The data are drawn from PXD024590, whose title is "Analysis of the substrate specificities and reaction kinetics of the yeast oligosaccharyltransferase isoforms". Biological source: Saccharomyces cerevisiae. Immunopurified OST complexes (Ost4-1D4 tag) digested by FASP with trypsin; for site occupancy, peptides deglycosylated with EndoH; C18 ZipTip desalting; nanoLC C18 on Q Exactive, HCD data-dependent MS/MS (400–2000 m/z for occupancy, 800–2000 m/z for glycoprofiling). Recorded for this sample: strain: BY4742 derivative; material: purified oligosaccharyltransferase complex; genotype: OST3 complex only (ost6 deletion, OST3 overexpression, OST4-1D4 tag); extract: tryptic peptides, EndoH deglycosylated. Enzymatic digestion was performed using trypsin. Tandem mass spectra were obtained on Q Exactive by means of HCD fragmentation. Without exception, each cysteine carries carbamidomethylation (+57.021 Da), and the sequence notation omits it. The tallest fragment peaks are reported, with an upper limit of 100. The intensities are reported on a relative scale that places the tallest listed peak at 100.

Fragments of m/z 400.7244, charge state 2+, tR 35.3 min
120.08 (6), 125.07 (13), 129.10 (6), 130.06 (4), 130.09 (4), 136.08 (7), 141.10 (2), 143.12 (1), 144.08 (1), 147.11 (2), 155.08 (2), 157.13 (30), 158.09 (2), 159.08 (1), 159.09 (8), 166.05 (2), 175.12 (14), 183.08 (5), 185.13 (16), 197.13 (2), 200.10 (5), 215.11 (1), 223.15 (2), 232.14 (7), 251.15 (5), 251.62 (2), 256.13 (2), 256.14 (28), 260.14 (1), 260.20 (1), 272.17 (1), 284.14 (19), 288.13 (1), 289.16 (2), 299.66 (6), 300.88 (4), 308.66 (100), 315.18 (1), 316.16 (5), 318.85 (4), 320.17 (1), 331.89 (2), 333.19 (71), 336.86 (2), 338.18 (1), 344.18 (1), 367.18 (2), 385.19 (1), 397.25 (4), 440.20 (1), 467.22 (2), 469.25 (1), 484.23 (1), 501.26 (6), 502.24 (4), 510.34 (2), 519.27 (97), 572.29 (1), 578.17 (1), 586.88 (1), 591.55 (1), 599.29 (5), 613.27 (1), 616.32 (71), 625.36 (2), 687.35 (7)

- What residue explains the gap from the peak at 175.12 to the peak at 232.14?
  The step is 57.02; glycine (G) has residue mass 57.02 and matches it.

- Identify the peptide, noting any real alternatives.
    IAPWTGR | 99%

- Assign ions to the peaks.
  157.13 = a2 | 158.09 = y1-NH3 | 159.08 = internal TG | 159.09 = imm(W) | 175.12 = y1 | 185.13 = b2 | 215.11 = y2-NH3 | 232.14 = y2 | 251.62 = y4-NH3(2+) | 256.14 = internal PW-CO | 260.14 = y4(2+) | 284.14 = internal PW | 288.13 = internal WT | 299.66 = y5-H2O(2+) | 308.66 = y5(2+) | 315.18 = y3-H2O | 316.16 = y3-NH3 | 333.19 = y3 | 344.18 = y6(2+) | 367.18 = internal PWT-H2O | 385.19 = internal PWT | 501.26 = y4-H2O | 502.24 = y4-NH3 | 519.27 = y4 | 599.29 = y5-NH3 | 616.32 = y5 | 687.35 = y6

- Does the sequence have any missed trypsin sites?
  Count: 0.

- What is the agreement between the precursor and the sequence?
  +0.2 ppm, based on a calculated m/z of 400.7243.